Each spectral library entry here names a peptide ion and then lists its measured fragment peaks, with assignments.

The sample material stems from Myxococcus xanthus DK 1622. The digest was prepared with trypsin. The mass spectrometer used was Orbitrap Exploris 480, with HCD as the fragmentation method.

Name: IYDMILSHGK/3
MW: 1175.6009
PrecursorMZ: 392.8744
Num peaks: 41
251.102 280 YD-28 internal
277.155 78 b2
279.099 425 YD internal
287.161 64
322.187 99
329.247 62
334.508 58
338.187 79
341.192 245 y3
351.695 64
375.171 118
394.535 75
400.256 121
409.746 204
410.138 156 YDM internal
414.210 81
418.758 160
419.258 162
428.226 640 y4
429.224 116
450.735 79 y8(2+)
458.276 180
469.254 88
489.250 75
497.306 234
498.318 83
506.314 73
514.799 104
522.269 460
532.261 113 y9(2+)
541.310 999 y5
598.304 145
602.387 127
610.400 112
654.395 737 y6
681.425 132
785.440 333 y7
900.461 284 y8
945.329 74
1172.602 70
1223.102 70
Probability correct: 0.99

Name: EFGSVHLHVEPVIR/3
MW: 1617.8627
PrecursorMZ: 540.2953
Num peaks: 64
251.148 62
258.624 107
259.106 46 b2-18
276.135 612
286.137 50
288.134 50
288.203 242 y2
290.147 87
294.182 107
305.161 98
306.160 95
330.179 51
347.208 116
375.204 178
381.192 58
430.233 130
431.226 79
431.719 45
445.221 131 b8-18(2+)
484.326 258 y4
485.322 67
516.241 516
521.265 93
523.266 93
531.767 62
534.293 161 precursor-18(3+)
534.952 56
536.249 168
550.320 109 y9(2+)
559.281 57 b10-18(2+)
575.311 47
577.292 67
599.849 54
604.339 54
607.286 577
613.367 114 y5
615.312 133
671.884 217 y12(2+)
672.383 246 y12(2+) M+1
672.874 59
681.352 65
690.361 93
694.337 45
706.355 999
712.436 77 y6
724.370 122
728.400 98
729.388 54
745.413 63 y13(2+)
761.392 76
781.398 150
793.371 141
795.406 78
805.422 351
849.495 122 y7
850.480 63
861.438 46
866.438 125
876.461 295
889.451 301
962.571 43 y8
974.527 45
981.473 76
1002.536 107
Probability correct: 0.99